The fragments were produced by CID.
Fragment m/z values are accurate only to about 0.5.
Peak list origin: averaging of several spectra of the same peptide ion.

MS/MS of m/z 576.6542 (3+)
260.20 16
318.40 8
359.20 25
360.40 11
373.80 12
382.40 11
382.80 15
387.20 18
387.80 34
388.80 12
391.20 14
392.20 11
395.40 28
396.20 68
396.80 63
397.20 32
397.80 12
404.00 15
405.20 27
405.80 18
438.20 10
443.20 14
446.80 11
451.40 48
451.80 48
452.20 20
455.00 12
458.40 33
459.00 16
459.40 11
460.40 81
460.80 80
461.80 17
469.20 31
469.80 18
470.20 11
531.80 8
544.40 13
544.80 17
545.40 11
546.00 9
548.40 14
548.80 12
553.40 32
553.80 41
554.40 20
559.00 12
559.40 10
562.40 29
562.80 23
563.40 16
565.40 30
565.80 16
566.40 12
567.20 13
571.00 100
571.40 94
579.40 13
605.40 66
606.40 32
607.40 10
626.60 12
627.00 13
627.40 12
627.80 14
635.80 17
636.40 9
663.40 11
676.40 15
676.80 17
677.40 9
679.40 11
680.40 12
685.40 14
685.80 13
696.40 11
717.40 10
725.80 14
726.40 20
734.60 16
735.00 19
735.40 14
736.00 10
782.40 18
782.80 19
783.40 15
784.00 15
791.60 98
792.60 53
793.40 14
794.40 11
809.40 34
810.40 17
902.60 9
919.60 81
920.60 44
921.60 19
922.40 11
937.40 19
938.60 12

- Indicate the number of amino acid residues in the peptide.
  Its length is 14 residues.

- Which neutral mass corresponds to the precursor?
  Using (m/z − 1.00728) × 3, the mass is 1726.941 Da.

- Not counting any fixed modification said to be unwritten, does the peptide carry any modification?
  No, none.

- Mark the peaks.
  y2 260.20 | y3 359.20 | y4 458.40 | y7^2 460.40 | b8^2 469.20 | b9^2 or b5-NH3 562.40 | parent-H2O^3 571.00 | b5 579.40 | y5 605.40 | y5 13C 606.40 | b6 680.40 | b11^2 685.40 | b12^2 735.00 | y6 or b13^2 791.60 | b7 809.40 | b7 13C 810.40 | y7 919.60 | y7 13C 920.60 | b8 937.40 | b8 13C 938.60

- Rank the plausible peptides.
  LTHLNTEQWFVVLK
Confidence: firm

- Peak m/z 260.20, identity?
  Assignment for m/z 260.20: y2, i.e. the last 2 residues (LK), charge 1+.